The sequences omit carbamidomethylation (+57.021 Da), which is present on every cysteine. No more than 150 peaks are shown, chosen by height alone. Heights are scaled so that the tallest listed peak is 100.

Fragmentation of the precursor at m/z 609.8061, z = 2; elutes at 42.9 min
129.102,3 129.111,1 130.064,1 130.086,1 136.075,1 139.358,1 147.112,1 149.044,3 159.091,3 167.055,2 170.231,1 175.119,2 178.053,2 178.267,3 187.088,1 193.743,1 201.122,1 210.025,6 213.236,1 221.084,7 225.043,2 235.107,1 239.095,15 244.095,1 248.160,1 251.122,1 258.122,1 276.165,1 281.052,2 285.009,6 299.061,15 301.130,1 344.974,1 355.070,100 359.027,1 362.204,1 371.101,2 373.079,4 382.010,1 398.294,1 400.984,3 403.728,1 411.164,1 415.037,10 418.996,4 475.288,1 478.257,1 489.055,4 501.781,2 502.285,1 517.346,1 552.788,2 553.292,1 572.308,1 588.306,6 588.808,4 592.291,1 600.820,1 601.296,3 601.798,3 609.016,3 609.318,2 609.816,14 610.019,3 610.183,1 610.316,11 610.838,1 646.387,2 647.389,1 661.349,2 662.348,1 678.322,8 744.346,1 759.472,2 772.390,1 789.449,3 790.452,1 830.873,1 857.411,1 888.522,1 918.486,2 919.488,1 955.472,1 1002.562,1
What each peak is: y1 = 147.112 | y2 = 248.160 | y3 = 362.204 | y4 = 475.288 | y6 = 661.349 | y7 = 789.449 | y8 = 918.486 | y9^2 = 552.788 | b2 = 301.130 | b7 = 857.411 | y1-H2O = 129.102 | y1-NH3 = 130.086 | y5-H2O = 572.308 | parent-NH3^2 = 601.296 | immonium W = 159.091 | y9^2+i = 553.292 | parent-NH3^2+i = 601.798 | y6+i = 662.348 | y7+i = 790.452 | y8+i = 919.488
Best match: [+43.0058]-AWEKADINTK
Confidence in the match: 0.40
Measured neutral mass: 1217.598 Da

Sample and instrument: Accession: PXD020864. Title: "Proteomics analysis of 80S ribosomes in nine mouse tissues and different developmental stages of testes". Organism(s): Mus musculus. Sample conditions: material: liver; time: adult; extract: 80S ribosome (monosome) proteins. Cleavage enzyme: trypsin. Peptides were fragmented with HCD and the spectra were recorded on Orbitrap Fusion Lumos.